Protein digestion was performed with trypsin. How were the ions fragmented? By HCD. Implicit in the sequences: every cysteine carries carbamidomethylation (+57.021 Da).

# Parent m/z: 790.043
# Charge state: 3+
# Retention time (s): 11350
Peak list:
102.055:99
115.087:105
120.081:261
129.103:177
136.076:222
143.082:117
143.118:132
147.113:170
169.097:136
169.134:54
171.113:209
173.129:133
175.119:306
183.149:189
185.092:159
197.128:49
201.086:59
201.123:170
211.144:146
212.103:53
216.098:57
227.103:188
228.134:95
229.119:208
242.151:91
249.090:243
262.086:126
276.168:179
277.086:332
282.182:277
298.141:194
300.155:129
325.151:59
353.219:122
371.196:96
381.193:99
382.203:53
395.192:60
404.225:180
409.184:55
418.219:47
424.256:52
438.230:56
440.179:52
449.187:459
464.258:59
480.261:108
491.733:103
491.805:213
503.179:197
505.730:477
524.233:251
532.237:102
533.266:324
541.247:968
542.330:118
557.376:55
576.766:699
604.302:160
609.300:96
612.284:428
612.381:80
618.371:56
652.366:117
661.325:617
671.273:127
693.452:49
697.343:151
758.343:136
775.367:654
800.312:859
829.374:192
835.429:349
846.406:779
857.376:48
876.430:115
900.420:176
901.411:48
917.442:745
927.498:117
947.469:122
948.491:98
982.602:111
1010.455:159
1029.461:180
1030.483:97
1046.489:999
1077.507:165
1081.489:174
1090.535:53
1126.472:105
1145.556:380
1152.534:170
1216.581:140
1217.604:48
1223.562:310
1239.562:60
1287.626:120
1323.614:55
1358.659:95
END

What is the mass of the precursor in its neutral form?
From (m/z − 1.00728) × 3 we get 2367.107 Da.

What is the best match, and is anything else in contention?
[Acetyl]-MEAEPAEPLAAAVEAANGAEQTR
How sure: 99%
Also possible: none found

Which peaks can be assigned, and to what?
imm E (102.055) | internal AA-28 (115.087) | internal AA (143.082) | internal AV-28 (143.118) | internal PA (169.097) | internal AV (171.113) | y1 (175.119) | internal PL-28 (183.149) | internal EA (201.086) | internal VE-28 (201.123) | internal PL (211.144) | internal EP (227.103) | internal VE (229.119) | internal AAV (242.151) | y2 (276.168) | internal PLA (282.182) | internal AEP (298.141) | internal AVE (300.155) | internal PLAA (353.219) | internal PAEP (395.192) | y3 (404.225) | internal PLAAA (424.256) | b4 (503.179) | y4 (533.266) | y5 (604.302) | y6 (661.325) | b6 (671.273) | y7-17 (758.343) | y7 (775.367) | b7 (800.312) | y8-17 (829.374) | y8 (846.406) | y18-17^2 (876.430) | y9-17 (900.420) | y9 (917.442) | b9 (1010.455) | y10-17 (1029.461) | y10 (1046.489) | b10 (1081.489) | y11 (1145.556) | b11 (1152.534) | y12 (1216.581) | b12 (1223.562) | y13 (1287.626) | y14 (1358.659)